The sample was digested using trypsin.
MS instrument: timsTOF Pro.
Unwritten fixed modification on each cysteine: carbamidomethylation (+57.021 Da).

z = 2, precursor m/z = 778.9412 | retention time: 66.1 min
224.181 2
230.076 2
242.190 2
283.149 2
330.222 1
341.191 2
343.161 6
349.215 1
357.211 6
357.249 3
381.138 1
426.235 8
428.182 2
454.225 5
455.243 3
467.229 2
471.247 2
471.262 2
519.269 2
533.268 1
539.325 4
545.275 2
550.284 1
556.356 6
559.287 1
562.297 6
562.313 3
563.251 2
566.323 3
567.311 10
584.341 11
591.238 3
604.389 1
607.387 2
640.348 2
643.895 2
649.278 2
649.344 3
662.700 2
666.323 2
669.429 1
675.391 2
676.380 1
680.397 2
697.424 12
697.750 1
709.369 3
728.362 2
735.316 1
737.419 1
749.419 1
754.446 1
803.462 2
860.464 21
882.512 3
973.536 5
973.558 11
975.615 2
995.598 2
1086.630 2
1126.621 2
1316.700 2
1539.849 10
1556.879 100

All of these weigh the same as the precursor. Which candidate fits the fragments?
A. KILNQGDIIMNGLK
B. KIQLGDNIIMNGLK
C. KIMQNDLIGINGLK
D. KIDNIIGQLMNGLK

The answer is KIDNIIGQLMNGLK, option D. In terms of matched b and y ions, the counts are 7 for A, 7 for B, 3 for C and 15 for D.

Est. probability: 99%
Annotation:
ion	m/z
b2	242.19
internal IDN	343.16
b3	357.21
b4-NH3	454.23
b4	471.26
y5-NH3	545.28
y5	562.30
b5-H2O	566.32
b5-NH3	567.31
b5	584.34
b12-H2O++	640.35
b12++	649.34
a6	669.43
y6	675.39
b6-NH3	680.40
b6	697.42
b7-NH3	737.42
b7	754.45
y8	860.46
b8	882.51
y9	973.56
b9	995.60
y10	1086.63
b10	1126.62
p	1556.88